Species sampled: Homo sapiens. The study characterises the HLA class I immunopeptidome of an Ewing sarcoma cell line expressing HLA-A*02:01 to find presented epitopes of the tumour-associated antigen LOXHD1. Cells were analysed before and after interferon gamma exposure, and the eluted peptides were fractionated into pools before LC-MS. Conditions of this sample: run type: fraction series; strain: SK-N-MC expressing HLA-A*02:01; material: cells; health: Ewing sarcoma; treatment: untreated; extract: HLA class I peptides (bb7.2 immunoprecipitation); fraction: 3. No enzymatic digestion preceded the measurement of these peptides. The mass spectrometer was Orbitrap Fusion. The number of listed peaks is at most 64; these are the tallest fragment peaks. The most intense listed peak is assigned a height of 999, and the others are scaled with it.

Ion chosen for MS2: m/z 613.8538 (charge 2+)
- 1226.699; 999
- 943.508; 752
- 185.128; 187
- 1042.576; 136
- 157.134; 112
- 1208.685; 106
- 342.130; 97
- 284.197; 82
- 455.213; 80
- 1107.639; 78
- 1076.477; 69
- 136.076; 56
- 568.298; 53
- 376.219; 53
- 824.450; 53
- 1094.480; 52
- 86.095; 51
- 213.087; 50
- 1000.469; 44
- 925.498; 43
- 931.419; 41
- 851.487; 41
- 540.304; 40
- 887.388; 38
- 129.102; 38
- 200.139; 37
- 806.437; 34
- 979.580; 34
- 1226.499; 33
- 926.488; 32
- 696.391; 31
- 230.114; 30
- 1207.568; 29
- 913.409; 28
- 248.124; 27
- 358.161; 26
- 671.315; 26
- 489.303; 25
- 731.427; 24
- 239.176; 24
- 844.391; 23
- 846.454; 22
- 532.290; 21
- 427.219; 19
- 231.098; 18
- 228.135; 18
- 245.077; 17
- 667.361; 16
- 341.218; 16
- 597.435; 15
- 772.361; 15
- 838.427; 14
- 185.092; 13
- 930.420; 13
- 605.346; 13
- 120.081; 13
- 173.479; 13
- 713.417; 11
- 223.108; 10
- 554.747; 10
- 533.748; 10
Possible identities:
  ALVPDELLKQT (99%)
Calculated monoisotopic mass: 1225.6918 Da
Precursor mass error: +1.0 ppm
Matched intensity: 76%
Bond coverage: 8 of 10
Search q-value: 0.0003
Protein's organism: Homo sapiens
Annotation:
p	1226.699
y8	943.508
b2	185.128
y9	1042.576
a2	157.134
int PDE	342.130
b3	284.197
int PDEL	455.213
b10	1107.639
int PDELL	568.298
y3	376.219
immonium L/I	86.095
int PD	213.087
y8-H2O	925.498
b8	851.487
b9	979.580
y8-NH3	926.488
int PDELLK	696.391
y2-H2O	230.114
y2	248.124
int DEL	358.161
y4	489.303
y6	731.427
y7	846.454
y2-NH3	231.098
int DE	245.077
int PD-CO	185.092
y6-H2O	713.417